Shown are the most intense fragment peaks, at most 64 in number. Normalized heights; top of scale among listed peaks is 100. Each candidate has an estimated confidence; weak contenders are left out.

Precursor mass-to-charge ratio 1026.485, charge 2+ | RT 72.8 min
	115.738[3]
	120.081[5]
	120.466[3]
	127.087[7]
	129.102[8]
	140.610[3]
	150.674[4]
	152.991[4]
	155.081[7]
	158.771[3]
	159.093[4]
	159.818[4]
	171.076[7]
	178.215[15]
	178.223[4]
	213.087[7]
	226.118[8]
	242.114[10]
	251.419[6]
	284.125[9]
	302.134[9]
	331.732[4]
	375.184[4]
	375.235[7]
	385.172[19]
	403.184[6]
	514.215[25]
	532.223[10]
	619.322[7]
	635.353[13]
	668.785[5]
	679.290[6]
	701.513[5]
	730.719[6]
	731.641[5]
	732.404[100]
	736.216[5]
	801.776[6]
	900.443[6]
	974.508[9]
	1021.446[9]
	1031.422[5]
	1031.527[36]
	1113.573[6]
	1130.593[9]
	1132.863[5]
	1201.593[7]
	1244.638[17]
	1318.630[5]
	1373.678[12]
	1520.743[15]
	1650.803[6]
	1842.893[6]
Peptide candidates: {"(+42.01)-TSATEFENVGNQPPYSRI": "very high, 99%"}
Modified residues: acetylation on the N-terminus | Calculated mass: 2050.9596 Da | Matched intensity: 66% | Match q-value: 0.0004 | Protein: Spectrin beta chain, erythrocytic (SPTB, P11277) | Taxon: Homo sapiens
Interpreted peaks:
* 120.081 = imm F
* 213.087 = b2-H2O+
* 226.118 = int(QP)
* 284.125 = b3-H2O+
* 302.134 = b3+
* 375.184 = a4+
* 375.235 = y3+
* 385.172 = b4-H2O+
* 403.184 = b4+
* 514.215 = b5-H2O+
* 532.223 = b5+
* 635.353 = y5+
* 679.290 = b6+
* 732.404 = y6+
* 974.508 = y8+
* 1021.446 = b9+
* 1031.527 = y9+
* 1113.573 = y10-NH3+
* 1130.593 = y10+
* 1244.638 = y11+
* 1373.678 = y12+
* 1520.743 = y13+

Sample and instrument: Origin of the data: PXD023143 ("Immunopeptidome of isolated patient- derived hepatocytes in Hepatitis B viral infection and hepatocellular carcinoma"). The sample comes from Homo sapiens. Sample details: extract: HLA-I bound peptides (immunoprecipitation). These peptides were analyzed without prior protease digestion. Mass spectrometer: Orbitrap Fusion Lumos. Fragmentation method: HCD.